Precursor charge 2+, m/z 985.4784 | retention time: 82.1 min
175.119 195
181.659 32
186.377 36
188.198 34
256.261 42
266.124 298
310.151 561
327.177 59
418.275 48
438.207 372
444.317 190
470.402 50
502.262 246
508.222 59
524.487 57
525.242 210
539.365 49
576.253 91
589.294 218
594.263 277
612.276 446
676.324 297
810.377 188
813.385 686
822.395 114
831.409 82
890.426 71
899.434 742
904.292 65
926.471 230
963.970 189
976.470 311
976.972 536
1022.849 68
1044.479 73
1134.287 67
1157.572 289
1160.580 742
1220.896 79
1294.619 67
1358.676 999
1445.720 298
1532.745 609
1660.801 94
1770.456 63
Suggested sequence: TAHQSSPTPHIHSSPTER
Confidence in the match: 99%
Modified residues: none | Chemical formula: C82H128N28O29 | Calculated monoisotopic mass: 1968.9402 Da | Matched intensity: 87% | Protein match: Cell division protein FtsA (ftsA, O25629) | Residues: 432-449 | Protein's organism: Helicobacter pylori | Neutral mass: 1968.942 Da
Fragment assignments: 175.119 y1, 266.124 internal HQ, 310.151 b3, 438.207 b4, 502.262 y4, 525.242 b5, 589.294 y5, 594.263 b6-H2O, 612.276 b6, 676.324 y6, 810.377 b8, 813.385 y7, 822.395 y15-NH3++, 890.426 y16-H2O++, 899.434 y16++, 926.471 y8, 976.470 prec-H2O++, 976.972 prec-NH3++, 1044.479 b10, 1157.572 b11, 1160.580 y10, 1294.619 b12, 1358.676 y12, 1445.720 y13, 1532.745 y14, 1660.801 y15

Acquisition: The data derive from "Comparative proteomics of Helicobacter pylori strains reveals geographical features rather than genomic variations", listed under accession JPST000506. Experimental condition: organism: Helicobacter pylori. Proteolytic enzyme: trypsin.